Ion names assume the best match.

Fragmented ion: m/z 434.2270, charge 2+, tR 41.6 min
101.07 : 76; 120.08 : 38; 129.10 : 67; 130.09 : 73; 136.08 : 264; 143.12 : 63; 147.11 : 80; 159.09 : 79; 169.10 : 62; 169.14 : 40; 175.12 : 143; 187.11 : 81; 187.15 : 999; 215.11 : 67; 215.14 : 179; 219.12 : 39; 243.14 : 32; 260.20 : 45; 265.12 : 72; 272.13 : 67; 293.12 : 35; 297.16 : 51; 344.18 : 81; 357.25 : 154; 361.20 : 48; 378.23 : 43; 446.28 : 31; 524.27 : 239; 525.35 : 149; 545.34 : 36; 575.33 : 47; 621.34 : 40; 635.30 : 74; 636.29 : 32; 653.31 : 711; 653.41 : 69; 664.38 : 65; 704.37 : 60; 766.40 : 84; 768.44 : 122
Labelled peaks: 175.12 is y1 +R | 621.34 is y5 | 219.12 is a2 | 120.08 is Imm-F
Best hit: M(+15.99)VEIGFR
Assignment confidence: uncertain
Other possibilities: none
Precursor neutral mass: 866.439 Da

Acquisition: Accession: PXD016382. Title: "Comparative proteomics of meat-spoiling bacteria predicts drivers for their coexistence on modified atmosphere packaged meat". Conditions of this sample: material: bacterial cells; medium: meat simulation medium; time: exponential growth phase. The protease used was trypsin. The instrument was Q Exactive HF-X, and the fragmentation method was HCD.